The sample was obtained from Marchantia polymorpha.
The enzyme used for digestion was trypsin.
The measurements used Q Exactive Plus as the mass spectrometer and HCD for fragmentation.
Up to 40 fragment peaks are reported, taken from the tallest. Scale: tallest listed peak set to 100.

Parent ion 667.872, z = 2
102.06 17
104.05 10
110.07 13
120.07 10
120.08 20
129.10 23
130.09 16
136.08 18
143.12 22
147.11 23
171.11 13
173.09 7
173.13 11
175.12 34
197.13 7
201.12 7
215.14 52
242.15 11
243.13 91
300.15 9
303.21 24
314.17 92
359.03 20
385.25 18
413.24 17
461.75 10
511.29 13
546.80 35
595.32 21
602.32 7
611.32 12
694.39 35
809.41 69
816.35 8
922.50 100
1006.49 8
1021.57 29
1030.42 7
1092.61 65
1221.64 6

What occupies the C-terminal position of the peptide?
R, arginine.

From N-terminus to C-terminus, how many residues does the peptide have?
11 amino acid residues.

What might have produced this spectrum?
LEAVLDVYEKR
Match confidence: 99%

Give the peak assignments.
- y(1)+, 175.12
- y(2)+, 303.21
- y(4)+, 595.32
- y(5)+, 694.39
- y(6)+, 809.41
- y(7)+, 922.50
- y(7)++, 461.75
- y(8)+, 1021.57
- y(8)++, 511.29
- y(9)+, 1092.61
- y(9)++, 546.80
- y(10)+, 1221.64
- y(10)++, 611.32
- b(2)+, 243.13
- b(3)+, 314.17
- b(4)+, 413.24
- y(10)-H2O++, 602.32
- a(2)+, 215.14
- a(4)+, 385.25
- int AV-CO, 143.12
- int AV, 171.11
- int EAV, 300.15
- imm E, 102.06
- imm Y, 136.08